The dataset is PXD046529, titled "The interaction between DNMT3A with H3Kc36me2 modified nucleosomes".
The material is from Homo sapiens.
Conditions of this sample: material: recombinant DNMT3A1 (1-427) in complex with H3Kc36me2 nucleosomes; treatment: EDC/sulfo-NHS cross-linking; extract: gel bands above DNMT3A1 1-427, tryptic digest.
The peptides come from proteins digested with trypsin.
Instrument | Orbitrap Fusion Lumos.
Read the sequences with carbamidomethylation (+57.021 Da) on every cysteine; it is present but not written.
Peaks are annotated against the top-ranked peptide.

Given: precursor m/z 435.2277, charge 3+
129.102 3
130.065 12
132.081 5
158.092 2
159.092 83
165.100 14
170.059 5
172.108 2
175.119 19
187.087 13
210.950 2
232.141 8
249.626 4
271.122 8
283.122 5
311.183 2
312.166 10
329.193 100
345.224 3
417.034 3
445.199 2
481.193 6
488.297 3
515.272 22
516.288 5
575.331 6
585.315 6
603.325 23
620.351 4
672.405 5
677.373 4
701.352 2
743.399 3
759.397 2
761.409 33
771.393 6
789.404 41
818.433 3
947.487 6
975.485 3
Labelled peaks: y1 (175.119); y2 (232.141); y3 (329.193); y3++ (165.100); y4 (515.272); y5 (701.352); b4 (516.288); b5 (603.325); b6 (789.404); b7 (975.485); y1-NH3 (158.092); y3-H2O (311.183); y3-NH3 (312.166); y4-NH3++ (249.626); b5-H2O (585.315); b6-H2O (771.393); a4 (488.297); a5 (575.331); a6 (761.409); a7 (947.487); imm(W) (159.092)
Leading candidate: [+42.0106]-LRGFSWWPGR (fair)